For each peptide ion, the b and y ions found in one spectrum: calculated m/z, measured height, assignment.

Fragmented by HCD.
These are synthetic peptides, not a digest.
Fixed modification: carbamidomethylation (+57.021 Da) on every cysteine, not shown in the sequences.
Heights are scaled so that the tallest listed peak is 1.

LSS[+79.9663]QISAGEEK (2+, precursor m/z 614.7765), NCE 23
	1115.4617/0.150 (y10)
	1028.4296/0.300 (y9)
	953.3976/0.040 (b9)
	861.4312/0.140 (y8)
	733.3727/0.380 (y7)
	696.2964/0.050 (b6)
	620.2886/1.000 (y6)
	609.2643/0.190 (b5)
	558.2344/0.170 (y10++)
	533.2566/0.200 (y5)
	514.7184/0.070 (y9++)
	496.1803/0.080 (b4)
	462.2195/0.240 (y4)
	405.1980/0.040 (y3)
	368.1217/0.060 (b3)
	276.1554/0.190 (y2)
	201.1234/0.210 (b2)
	147.1128/0.060 (y1)

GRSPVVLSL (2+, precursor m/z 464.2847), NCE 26
	796.4676/0.240 (b8)
	709.4355/1.000 (b7)
	596.3515/0.830 (b6)
	497.2831/0.200 (b5)
	398.7374/0.110 (b8++)
	355.2214/0.110 (b7++)
	332.2180/0.090 (y3)
	301.1619/0.010 (b3)
	298.6794/0.070 (b6++)
	219.1339/0.770 (y2)
	132.1019/0.320 (y1)

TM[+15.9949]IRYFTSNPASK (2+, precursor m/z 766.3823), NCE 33
	1385.6519/0.090 (b12)
	1298.6198/0.180 (b11)
	1130.5299/1.000 (b9)
	1016.4870/0.220 (b8)
	1014.4891/0.040 (y9)
	929.4550/0.110 (b7)
	851.4258/0.030 (y8)
	828.4073/0.090 (b6)
	704.3574/0.040 (y7)
	693.3295/0.080 (b12++)
	681.3389/0.030 (b5)
	649.8135/0.030 (b11++)
	642.3408/0.040 (y11++)
	614.2950/0.030 (b10++)
	603.3097/0.100 (y6)
	565.7686/0.200 (b9++)
	516.2776/0.050 (y5)
	465.2311/0.030 (b7++)
	402.2347/0.780 (y4)
	305.1819/0.040 (y3)
	249.0903/0.040 (b2)
	234.1448/0.720 (y2)
	147.1128/0.230 (y1)

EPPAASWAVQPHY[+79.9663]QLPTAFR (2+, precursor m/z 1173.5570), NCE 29
	1607.7729/0.140 (y13)
	1536.7358/0.170 (y12)
	1437.6675/0.090 (y11)
	1309.6089/1.000 (y10)
	1212.5562/0.040 (y9)
	1109.0356/0.330 (y19++)
	1075.4972/0.120 (y8)
	1060.5093/0.310 (y18++)
	1037.5051/0.140 (b10)
	976.4644/0.100 (y16++)
	940.9458/0.130 (y15++)
	909.4465/0.160 (b9)
	897.4298/0.110 (y14++)
	832.4676/0.090 (y7)
	810.3781/0.120 (b8)
	804.3901/0.120 (y13++)
	739.3409/0.040 (b7)
	719.3374/0.030 (y11++)
	704.4090/0.100 (y6)
	655.3081/0.050 (y10++)
	591.3250/0.530 (y5)
	553.2617/0.030 (b6)
	322.1874/0.030 (y2)
	175.1190/0.110 (y1)

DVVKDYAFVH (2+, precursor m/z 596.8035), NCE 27
	1037.5303/0.220 (b9)
	978.5043/0.110 (y8)
	938.4618/0.110 (b8)
	879.4359/0.270 (y7)
	791.3934/0.070 (b7)
	751.3409/0.280 (y6)
	720.3563/0.030 (b6)
	636.3140/0.100 (y5)
	557.2930/0.090 (b5)
	539.2900/0.110 (y9++)
	489.7558/0.370 (y8++)
	473.2507/0.050 (y4)
	442.2660/0.020 (b4)
	440.2216/0.230 (y7++)
	402.2136/0.060 (y3)
	314.1711/0.080 (b3)
	255.1452/0.170 (y2)
	215.1026/0.330 (b2)
	156.0768/1.000 (y1)

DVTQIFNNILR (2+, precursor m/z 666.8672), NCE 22
	1158.6154/0.040 (b10)
	1118.6317/0.090 (y9)
	1045.5312/0.070 (b9)
	1017.5840/0.140 (y8)
	932.4472/0.020 (b8)
	889.5254/0.420 (y7)
	818.4043/0.020 (b7)
	776.4413/1.000 (y6)
	704.3614/0.080 (b6)
	629.3729/0.250 (y5)
	559.8195/0.660 (y9++)
	557.2930/0.400 (b5)
	515.3300/0.090 (y4)
	509.2956/0.130 (y8++)
	444.2089/0.290 (b4)
	401.2871/0.040 (y3)
	316.1503/0.130 (b3)
	288.2030/0.140 (y2)
	215.1026/0.180 (b2)
	175.1190/0.140 (y1)

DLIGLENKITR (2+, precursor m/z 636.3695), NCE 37
	1043.6207/0.240 (y9)
	930.5367/1.000 (y8)
	873.5153/0.130 (y7)
	760.4312/0.290 (y6)
	631.3886/0.230 (y5)
	522.3140/0.110 (y9++)
	517.3456/0.070 (y4)
	465.7720/0.180 (y8++)
	437.2613/0.050 (y7++)
	399.2238/0.060 (b4)
	389.2507/0.080 (y3)
	380.7192/0.020 (y6++)
	342.2024/0.040 (b3)
	316.1979/0.020 (y5++)
	276.1666/0.070 (y2)
	229.1183/0.350 (b2)
	175.1190/0.090 (y1)

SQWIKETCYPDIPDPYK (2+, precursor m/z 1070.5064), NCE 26
	1733.7839/0.110 (b14)
	1625.7516/0.140 (y13)
	1521.7042/0.210 (b12)
	1497.6566/0.220 (y12)
	1408.6201/0.180 (b11)
	1368.6140/0.270 (y11)
	1267.5664/0.130 (y10)
	1196.5405/0.230 (b9)
	1107.5356/0.180 (y9)
	1033.4772/0.130 (b8)
	997.4537/0.040 (b16++)
	962.9611/0.390 (y15++)
	944.4724/0.510 (y8)
	873.4465/0.120 (b7)
	869.9214/0.160 (y14++)
	813.3795/0.200 (y13++)
	772.3988/0.260 (b6)
	732.3926/0.380 (y6)
	643.3562/0.030 (b5)
	619.3086/0.750 (y5)
	515.2612/0.330 (b4)
	407.2289/1.000 (y3)
	402.1772/0.530 (b3)
	216.0979/0.190 (b2)
	147.1128/0.030 (y1)

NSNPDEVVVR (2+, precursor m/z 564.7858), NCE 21
	927.4894/0.230 (y8)
	813.4465/1.000 (y7)
	756.3159/0.010 (b7)
	716.3937/0.040 (y6)
	601.3668/0.030 (y5)
	507.7644/0.050 (y9++)
	472.3242/0.040 (y4)
	464.2484/0.260 (y8++)
	407.2269/0.140 (y7++)
	373.2558/0.050 (y3)
	316.1252/0.170 (b3)
	274.1874/0.030 (y2)
	202.0822/0.550 (b2)
	175.1190/0.040 (y1)